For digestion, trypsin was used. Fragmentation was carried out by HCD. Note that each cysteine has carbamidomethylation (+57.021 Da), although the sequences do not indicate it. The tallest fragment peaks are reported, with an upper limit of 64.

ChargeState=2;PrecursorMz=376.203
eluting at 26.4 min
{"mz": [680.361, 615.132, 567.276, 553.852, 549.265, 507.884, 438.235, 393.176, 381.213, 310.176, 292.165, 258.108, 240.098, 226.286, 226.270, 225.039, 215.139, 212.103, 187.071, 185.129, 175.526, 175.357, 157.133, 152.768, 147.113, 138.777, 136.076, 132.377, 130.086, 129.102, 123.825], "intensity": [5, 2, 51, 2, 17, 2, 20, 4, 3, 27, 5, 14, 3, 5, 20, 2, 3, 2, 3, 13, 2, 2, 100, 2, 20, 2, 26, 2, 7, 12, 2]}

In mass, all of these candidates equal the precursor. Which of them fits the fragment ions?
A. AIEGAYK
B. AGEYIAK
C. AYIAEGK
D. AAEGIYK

A
Totals of matched b and y ions: 7 for A, 3 for B, 2 for C and 3 for D.

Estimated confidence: near certain
Peaks accounted for: y1-H2O+ at 129.102 | y1-NH3+ at 130.086 | Imm-Y at 136.076 | y1+ at 147.113 | a2+ at 157.133 | b2+ at 185.129 | int EG at 187.071 | int EGA-H2O at 240.098 | int EGA at 258.108 | y2-H2O+ at 292.165 | y2+ at 310.176 | y3+ at 381.213 | y4+ at 438.235 | y5-H2O+ at 549.265 | y5+ at 567.276 | y6+ at 680.361